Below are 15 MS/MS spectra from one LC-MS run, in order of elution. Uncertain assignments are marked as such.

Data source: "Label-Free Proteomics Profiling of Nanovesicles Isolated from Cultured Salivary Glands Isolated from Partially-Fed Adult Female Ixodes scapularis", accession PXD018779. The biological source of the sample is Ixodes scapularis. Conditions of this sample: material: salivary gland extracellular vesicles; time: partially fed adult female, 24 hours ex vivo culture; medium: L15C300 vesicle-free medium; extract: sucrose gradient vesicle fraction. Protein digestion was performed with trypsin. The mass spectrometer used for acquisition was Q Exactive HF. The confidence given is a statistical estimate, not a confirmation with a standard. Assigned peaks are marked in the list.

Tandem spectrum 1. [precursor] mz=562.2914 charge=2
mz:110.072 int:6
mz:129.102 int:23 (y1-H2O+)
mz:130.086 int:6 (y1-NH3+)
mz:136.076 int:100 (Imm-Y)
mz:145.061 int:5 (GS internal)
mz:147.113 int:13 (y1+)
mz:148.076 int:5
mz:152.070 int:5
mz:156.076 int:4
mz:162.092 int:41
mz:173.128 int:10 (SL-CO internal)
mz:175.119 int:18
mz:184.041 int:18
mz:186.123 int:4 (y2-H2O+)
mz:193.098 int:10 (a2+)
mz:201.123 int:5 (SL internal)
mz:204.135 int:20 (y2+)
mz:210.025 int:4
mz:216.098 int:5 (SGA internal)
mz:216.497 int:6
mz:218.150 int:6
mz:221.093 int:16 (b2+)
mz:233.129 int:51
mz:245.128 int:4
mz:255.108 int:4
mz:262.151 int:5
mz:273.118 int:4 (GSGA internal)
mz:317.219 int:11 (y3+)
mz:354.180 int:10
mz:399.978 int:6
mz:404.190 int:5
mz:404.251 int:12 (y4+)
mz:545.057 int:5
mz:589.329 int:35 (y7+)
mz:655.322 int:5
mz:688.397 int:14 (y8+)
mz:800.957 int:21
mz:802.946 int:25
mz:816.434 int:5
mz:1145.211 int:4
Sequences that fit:
#1 YGSGAVGGASLGK (confidence 99%)
Elemental formula: C48H78N14O17
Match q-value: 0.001
Order not shown by the fragments: Y1-G2, S3-A5, G7-A9

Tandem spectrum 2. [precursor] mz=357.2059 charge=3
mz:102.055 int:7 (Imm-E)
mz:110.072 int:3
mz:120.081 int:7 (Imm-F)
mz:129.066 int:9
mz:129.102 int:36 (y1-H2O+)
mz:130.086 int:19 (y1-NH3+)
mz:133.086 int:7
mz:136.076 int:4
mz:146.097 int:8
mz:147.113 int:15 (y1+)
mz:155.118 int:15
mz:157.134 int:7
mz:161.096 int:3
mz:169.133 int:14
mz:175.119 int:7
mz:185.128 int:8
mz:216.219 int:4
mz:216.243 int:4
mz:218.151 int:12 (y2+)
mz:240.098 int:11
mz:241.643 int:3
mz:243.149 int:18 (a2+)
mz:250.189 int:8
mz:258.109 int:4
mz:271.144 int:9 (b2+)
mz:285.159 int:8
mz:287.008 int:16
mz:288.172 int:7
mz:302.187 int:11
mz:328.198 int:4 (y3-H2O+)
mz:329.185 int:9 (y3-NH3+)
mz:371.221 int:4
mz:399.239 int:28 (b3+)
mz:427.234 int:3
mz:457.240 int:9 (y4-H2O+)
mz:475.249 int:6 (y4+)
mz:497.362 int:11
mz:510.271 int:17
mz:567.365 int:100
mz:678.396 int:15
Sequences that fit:
#1 (+26)-PFKPVEQAK (confidence 85%)
#2 something else (confidence 15%)
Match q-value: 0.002
Order not shown by the fragments: P1-F2, P4-V5, E6-Q7

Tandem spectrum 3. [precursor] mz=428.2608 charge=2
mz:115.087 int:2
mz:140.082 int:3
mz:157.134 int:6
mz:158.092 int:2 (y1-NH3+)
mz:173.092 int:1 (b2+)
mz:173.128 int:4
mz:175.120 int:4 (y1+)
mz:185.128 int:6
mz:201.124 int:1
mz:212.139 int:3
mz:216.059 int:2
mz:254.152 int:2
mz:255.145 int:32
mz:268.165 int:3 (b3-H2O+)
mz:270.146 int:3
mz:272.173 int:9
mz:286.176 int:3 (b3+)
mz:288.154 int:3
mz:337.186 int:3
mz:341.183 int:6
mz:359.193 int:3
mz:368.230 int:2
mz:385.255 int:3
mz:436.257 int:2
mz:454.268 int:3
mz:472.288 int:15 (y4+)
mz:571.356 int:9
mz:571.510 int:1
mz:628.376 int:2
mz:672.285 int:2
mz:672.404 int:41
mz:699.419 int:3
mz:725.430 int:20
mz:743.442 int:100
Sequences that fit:
#1 ATLPPTVR via the M+1 peak (confidence 60%)
#2 TVRNLPR (confidence 15%)
#3 something else (confidence 25%)
More than one sequence is compatible with the scan.

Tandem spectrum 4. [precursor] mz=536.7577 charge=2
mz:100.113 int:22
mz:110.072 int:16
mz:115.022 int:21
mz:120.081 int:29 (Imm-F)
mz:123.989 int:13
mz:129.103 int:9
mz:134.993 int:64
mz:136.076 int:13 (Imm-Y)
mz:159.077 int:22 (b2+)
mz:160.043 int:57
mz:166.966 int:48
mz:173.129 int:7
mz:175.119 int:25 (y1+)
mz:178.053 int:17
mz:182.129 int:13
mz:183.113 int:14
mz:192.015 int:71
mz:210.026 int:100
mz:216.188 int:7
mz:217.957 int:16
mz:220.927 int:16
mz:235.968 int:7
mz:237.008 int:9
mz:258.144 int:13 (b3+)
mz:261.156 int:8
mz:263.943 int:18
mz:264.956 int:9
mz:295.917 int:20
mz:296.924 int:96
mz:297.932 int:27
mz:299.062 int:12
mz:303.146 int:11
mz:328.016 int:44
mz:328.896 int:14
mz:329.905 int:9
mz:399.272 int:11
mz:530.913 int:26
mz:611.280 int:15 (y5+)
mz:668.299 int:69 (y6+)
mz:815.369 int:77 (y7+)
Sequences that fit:
#1 TGVFGGYSER (confidence 99%)
Elemental formula: C47H69N13O16
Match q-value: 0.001
Order not shown by the fragments: T1-G2, G6-E9

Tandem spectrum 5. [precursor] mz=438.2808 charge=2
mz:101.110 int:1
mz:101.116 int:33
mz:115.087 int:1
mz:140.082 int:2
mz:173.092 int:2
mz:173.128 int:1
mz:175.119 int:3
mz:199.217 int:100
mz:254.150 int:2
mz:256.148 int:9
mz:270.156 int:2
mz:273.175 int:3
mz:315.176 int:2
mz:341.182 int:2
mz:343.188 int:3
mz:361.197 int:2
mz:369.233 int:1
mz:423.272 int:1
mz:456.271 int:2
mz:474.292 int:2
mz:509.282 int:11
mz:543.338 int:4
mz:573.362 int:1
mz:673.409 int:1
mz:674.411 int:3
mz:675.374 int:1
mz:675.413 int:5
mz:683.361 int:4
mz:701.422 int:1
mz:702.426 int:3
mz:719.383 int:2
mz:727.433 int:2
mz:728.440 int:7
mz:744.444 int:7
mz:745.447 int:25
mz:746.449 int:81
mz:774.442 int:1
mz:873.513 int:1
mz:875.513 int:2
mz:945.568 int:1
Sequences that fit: no confident match

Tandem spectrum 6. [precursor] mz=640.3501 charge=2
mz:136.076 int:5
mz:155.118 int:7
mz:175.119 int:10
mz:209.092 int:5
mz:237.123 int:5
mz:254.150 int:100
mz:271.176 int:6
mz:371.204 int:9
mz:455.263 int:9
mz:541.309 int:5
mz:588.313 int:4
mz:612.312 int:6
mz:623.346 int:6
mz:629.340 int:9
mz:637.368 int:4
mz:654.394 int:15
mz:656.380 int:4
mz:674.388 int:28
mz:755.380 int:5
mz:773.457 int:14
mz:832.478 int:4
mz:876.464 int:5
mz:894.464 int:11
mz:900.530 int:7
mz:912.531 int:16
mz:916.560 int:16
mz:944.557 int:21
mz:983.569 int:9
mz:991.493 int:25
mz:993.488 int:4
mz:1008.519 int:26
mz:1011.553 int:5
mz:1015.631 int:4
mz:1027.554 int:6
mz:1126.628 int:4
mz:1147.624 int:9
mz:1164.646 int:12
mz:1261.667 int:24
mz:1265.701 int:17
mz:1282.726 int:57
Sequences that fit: no reliable match

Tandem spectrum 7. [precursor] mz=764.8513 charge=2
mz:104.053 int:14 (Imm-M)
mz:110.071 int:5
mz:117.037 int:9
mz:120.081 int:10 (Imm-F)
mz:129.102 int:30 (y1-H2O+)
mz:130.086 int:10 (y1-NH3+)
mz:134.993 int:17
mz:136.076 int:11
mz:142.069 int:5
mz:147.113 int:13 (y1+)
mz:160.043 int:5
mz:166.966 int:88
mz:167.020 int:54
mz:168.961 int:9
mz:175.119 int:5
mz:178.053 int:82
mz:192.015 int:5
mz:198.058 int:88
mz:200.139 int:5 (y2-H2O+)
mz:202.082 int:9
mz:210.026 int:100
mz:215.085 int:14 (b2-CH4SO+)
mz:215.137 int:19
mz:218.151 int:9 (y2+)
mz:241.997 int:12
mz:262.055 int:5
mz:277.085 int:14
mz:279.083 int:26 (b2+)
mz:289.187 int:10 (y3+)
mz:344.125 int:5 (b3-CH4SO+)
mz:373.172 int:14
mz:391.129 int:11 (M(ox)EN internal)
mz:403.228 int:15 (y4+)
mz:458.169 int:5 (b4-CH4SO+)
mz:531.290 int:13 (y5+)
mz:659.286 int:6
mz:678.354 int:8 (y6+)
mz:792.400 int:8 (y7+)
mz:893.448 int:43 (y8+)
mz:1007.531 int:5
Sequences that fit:
#1 MM(ox)ENITNFQNAAK via the M+1 peak (confidence 60%)
#2 M(ox)MENITNFQNAAK via the M+1 peak (confidence 35%)
The peaks do not settle the modification site.

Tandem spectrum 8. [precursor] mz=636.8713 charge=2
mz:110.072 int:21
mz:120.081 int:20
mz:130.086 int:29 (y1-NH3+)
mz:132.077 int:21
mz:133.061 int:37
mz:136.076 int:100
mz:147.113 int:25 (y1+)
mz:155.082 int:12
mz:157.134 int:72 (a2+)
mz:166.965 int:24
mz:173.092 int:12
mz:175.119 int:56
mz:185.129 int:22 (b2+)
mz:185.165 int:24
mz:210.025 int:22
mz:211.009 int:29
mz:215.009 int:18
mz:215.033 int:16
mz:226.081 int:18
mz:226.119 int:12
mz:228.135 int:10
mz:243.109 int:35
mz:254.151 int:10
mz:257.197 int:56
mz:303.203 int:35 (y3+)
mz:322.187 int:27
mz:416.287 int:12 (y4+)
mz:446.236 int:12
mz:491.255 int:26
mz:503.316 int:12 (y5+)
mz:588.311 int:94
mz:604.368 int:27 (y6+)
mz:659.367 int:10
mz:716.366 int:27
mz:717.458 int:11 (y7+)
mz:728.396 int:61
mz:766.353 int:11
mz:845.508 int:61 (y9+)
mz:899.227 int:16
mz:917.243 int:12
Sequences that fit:
#1 AINQGALTSIGVK via the M+1 peak (confidence 99%)
Elemental formula: C55H98N16O18
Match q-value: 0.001
Taxon: Ixodes scapularis
Order not shown by the fragments: A1-I2, N3-Q4, G5-A6, G11-V12

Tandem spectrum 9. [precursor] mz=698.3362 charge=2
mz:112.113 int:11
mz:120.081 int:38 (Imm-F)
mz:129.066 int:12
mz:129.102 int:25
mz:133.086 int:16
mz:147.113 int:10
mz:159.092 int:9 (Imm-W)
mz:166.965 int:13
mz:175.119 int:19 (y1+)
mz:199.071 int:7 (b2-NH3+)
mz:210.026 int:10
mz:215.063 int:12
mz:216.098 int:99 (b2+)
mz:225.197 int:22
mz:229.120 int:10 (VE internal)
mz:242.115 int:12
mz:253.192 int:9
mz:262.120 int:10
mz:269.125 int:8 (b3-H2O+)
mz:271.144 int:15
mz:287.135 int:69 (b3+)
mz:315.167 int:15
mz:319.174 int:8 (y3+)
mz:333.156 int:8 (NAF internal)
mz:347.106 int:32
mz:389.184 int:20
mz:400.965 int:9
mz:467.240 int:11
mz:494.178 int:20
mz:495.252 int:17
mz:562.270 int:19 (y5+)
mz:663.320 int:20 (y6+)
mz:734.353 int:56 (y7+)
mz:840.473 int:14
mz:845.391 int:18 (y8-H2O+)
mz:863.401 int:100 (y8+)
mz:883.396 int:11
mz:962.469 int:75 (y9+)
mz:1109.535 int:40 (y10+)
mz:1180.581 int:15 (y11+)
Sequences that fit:
#1 TNAFVEATGWSGR (confidence 99%)
Elemental formula: C61H90N18O20
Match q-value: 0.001
Order not shown by the fragments: T1-N2, G9-W10, S11-G12

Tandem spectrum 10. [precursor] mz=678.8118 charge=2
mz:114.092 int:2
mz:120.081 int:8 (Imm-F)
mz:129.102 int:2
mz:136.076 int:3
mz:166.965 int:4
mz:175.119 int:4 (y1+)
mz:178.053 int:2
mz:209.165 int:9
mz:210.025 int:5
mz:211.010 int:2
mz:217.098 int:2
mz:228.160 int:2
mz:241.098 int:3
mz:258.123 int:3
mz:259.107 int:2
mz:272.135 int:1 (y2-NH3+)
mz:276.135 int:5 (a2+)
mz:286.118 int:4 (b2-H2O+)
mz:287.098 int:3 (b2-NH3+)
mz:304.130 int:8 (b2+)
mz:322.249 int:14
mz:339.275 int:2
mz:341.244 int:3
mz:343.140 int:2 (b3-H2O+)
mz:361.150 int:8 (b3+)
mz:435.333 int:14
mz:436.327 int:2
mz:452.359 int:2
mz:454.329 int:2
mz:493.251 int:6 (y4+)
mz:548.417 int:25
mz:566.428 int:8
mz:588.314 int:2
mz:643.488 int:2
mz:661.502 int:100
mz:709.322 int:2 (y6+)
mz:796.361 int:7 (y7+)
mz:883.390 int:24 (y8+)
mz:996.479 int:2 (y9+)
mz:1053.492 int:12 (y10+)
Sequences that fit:
#1 (ac)-NFGLSSSEGFNR (confidence 80%)
#2 something else (confidence 20%)

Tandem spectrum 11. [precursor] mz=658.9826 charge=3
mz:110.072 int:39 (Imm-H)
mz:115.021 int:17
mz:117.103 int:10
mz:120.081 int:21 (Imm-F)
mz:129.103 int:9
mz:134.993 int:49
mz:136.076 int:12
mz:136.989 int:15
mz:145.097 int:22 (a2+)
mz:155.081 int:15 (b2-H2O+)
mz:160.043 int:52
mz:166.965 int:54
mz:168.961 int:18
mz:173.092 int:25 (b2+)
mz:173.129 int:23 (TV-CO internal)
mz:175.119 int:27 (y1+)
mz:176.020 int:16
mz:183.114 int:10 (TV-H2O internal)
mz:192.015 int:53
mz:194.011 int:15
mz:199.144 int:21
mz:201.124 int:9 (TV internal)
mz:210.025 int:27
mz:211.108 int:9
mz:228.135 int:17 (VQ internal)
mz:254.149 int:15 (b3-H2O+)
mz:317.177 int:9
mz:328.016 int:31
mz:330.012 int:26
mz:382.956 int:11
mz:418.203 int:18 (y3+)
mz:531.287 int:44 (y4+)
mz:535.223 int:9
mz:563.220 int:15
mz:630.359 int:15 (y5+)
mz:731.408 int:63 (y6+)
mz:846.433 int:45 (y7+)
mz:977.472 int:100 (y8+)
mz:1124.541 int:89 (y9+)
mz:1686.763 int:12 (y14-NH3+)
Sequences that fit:
#1 ATVQEANHFMDTVLNER (confidence 99%)
Elemental formula: C83H131N25O29S
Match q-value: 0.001
Order not shown by the fragments: A1-T2, V3-H8, N15-E16

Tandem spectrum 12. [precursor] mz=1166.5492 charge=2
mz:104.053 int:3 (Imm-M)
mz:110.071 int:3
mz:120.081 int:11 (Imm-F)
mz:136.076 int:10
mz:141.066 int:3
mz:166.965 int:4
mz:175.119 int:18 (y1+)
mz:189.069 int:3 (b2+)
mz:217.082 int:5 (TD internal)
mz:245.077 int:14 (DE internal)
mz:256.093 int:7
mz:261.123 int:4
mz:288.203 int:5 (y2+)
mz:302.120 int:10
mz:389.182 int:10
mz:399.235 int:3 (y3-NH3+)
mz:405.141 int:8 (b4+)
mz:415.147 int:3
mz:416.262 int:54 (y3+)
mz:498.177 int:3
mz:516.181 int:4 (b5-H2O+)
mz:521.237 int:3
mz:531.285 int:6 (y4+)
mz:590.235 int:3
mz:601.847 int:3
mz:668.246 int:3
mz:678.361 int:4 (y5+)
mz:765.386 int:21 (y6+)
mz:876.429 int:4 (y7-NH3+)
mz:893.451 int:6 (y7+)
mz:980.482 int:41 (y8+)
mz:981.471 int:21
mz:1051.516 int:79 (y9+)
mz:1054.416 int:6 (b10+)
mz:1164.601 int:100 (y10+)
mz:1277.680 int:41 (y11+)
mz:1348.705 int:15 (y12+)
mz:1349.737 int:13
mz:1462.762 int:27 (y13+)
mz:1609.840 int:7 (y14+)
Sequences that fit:
#1 MGTDESTFNAILASQSFDQLR via the M+1 peak (confidence 99%)
Elemental formula: C99H155N27O36S
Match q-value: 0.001
Taxon: Ixodes scapularis
Order not shown by the fragments: M1-G2, T3-D4, E5-T7

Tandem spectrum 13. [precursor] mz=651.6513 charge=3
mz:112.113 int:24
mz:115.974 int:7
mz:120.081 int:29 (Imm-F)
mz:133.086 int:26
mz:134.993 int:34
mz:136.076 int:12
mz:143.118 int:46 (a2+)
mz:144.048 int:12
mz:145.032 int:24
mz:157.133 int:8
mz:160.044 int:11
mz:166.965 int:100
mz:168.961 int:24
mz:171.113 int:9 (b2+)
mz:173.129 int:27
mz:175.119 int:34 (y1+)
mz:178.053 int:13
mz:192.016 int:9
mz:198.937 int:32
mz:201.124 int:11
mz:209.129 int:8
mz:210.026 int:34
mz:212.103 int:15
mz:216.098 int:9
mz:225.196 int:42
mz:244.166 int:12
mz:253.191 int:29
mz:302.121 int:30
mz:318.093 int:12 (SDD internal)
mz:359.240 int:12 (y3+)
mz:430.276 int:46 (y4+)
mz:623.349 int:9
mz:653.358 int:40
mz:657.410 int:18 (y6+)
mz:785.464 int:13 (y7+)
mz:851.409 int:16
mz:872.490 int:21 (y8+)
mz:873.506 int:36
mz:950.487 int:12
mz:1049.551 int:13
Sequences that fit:
#1 GLSDDMFSEVSQNLAALR (confidence 90%)
Elemental formula: C82H133N23O30S
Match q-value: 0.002
Order not shown by the fragments: G1-L2, S3-V10, N13-L14, A16-L17

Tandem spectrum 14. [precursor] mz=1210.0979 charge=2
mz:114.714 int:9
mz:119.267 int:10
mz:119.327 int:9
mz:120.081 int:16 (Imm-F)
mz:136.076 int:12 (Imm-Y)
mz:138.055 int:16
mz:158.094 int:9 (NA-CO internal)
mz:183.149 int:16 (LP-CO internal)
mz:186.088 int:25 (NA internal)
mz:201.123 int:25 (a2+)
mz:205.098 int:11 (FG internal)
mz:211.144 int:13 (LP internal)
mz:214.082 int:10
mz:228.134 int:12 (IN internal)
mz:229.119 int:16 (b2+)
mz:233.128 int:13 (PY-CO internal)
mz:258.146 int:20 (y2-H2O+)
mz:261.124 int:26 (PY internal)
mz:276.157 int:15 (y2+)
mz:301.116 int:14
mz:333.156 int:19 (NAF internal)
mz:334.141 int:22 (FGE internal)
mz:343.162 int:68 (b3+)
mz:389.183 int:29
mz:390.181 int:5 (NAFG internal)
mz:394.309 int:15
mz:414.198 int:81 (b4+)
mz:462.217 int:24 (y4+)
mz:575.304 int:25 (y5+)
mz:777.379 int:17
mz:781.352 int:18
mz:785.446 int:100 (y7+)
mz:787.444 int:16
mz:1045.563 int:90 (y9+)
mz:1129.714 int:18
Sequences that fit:
#1 DINAFGELPDGPFPYPIIADEK via the M+1 peak (confidence 90%)
Elemental formula: C113H164N24O35
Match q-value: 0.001
Order not shown by the fragments: D1-I2, F5-F13, P14-Y15, P16-I17, A19-D20, E21-K22

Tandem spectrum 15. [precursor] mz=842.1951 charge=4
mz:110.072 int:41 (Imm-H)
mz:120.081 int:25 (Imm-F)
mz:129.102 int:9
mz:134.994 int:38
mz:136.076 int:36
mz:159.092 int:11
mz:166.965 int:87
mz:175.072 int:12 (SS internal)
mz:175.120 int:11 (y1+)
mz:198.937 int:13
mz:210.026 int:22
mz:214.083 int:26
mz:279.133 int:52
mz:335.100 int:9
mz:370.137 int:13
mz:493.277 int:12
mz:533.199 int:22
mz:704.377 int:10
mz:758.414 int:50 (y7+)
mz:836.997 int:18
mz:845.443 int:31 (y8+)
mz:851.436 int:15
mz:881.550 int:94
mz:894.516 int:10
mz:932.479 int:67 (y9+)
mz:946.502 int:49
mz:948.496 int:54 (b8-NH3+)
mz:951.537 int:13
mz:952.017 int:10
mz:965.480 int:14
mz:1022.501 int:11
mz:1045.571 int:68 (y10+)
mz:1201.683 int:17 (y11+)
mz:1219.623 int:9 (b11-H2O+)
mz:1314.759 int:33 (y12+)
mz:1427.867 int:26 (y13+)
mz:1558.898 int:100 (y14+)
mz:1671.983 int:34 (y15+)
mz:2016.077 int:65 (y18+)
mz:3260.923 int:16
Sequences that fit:
#1 (me2)-IITHPNFNGNTLDNDIMLIK(me2)LSSPATLNSR (confidence 40%)
#2 something else (confidence 60%)